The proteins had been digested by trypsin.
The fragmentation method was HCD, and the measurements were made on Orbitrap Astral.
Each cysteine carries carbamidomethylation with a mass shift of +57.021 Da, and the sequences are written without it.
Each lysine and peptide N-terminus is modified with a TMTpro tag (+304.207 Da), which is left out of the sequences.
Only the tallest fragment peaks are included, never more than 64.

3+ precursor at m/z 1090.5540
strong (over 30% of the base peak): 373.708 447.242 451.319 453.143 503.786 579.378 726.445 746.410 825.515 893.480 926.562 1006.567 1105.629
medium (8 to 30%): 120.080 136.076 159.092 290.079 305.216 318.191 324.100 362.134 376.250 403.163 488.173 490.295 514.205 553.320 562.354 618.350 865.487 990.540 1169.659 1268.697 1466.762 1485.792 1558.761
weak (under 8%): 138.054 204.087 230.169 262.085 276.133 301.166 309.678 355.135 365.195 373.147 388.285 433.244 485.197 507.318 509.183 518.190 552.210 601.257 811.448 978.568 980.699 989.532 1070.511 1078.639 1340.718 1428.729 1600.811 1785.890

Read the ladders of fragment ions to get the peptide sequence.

Precursor neutral mass is 3268.640 Da (m/z 1090.5540, charge state 3+).

y series, read from the C-terminus, beginning at water plus a proton (19.018):
y1 451.319: +432.301 = K(+304.21)
y2 579.378: +128.059 = Q
y3 726.445: +147.067 = F
y4 825.515: +99.070 = V
y5 926.562: +101.047 = T
y7 1169.659: +243.097 = tentatively D + Q, or E + N, or G + W, order unknown
y9 1340.718: +171.059 = tentatively G + N, order unknown
How far from the last y ion to MH+? 1928.93 = an open gap

b ladder (N-terminus first), start = proton (1.007):
b1 376.250: +375.243 = A with the terminal +304.21
b2 490.295: +114.045 = N
b3 618.350: +128.055 = Q
b4 746.410: +128.060 = Q
b5 893.480: +147.070 = F
b6 1006.567: +113.087 = L/I
b7 1105.629: +99.062 = V
b8 1268.697: +163.068 = Y
b9 1428.729: +160.032 = C(+57.02)
b ion 1785.890: +357.161 = an open gap

Given the precursor mass, the b ion at 1785.890 and the y ion at 1340.718 break bonds that are 144.05 apart: tentatively G + S, order unknown

Together the steps give ANQQFLVYC{357.161}{144.05}{171.059}{243.097}TVFQK, with each open stretch written as its mass. Each L may be isoleucine.

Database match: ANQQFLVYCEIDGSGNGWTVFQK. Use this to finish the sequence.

357.161 = EID (calculated 357.154)
144.05 = GS (calculated 144.053)
171.059 = GN (calculated 171.064)
243.097 = GW (calculated 243.101)
Peptide mass: 3268.647 Da (calculated).

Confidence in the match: 99%
Peak labels: 120.080 -> immonium F, 136.076 -> immonium Y, 159.092 -> immonium W, 262.085 -> int CE-CO, 276.133 -> int QF, 290.079 -> int CE, 305.216 -> whole tag, 324.100 -> int YC, 376.250 -> b1, 403.163 -> int CEI, 451.319 -> y1, 453.143 -> int YCE, 490.295 -> b2, 518.190 -> int CEID, 552.210 -> int VYCE, 562.354 -> y2-NH3, 579.378 -> y2, 618.350 -> b3, 726.445 -> y3, 746.410 -> b4, 825.515 -> y4, 865.487 -> a5, 893.480 -> b5, 926.562 -> y5, 978.568 -> a6, 989.532 -> b6-NH3, 1006.567 -> b6, 1105.629 -> b7, 1169.659 -> y7, 1268.697 -> b8, 1340.718 -> y9, 1428.729 -> b9, 1466.762 -> y11-H2O, 1785.890 -> b12